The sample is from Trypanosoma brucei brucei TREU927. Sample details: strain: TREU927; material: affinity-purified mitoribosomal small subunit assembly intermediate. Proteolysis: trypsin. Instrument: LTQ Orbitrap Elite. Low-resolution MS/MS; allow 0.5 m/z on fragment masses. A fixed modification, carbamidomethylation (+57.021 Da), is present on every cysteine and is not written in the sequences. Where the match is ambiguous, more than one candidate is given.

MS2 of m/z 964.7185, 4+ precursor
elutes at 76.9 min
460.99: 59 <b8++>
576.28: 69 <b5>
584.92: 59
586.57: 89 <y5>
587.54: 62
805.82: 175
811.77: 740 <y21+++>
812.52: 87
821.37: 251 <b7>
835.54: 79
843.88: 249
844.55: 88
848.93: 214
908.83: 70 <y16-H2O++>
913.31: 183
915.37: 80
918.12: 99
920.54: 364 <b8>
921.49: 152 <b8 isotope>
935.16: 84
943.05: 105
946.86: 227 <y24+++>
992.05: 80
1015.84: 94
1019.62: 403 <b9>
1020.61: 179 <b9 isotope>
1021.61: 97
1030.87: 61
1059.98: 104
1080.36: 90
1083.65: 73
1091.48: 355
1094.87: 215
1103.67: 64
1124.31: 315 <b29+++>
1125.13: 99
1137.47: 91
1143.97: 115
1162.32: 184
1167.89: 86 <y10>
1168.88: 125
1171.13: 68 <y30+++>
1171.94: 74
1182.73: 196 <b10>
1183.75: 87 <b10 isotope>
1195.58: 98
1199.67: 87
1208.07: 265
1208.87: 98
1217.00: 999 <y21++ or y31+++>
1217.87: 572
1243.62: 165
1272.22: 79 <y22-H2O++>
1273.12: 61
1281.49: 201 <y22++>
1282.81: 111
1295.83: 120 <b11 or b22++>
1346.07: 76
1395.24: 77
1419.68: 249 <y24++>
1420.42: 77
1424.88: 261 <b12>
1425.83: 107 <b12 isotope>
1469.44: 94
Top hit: (-17.03)-QPHTEMNVVYLEPGCHFLSFYGVDHTIDVLVQK (probable, 90%)
Modified residues: cyclisation to pyroglutamate on the N-terminus | Backbone bonds with an ion: 11 of 32 | Protein: RNA-editing substrate-binding complex 5 protein domain-containing protein (Tb10.389.1910, Q389F5) | Protein's organism: Trypanosoma brucei | Residues whose order the peaks leave open: Q1-H3, T4-E5, M6-N7, P13-V23, D24-D28, L30-K33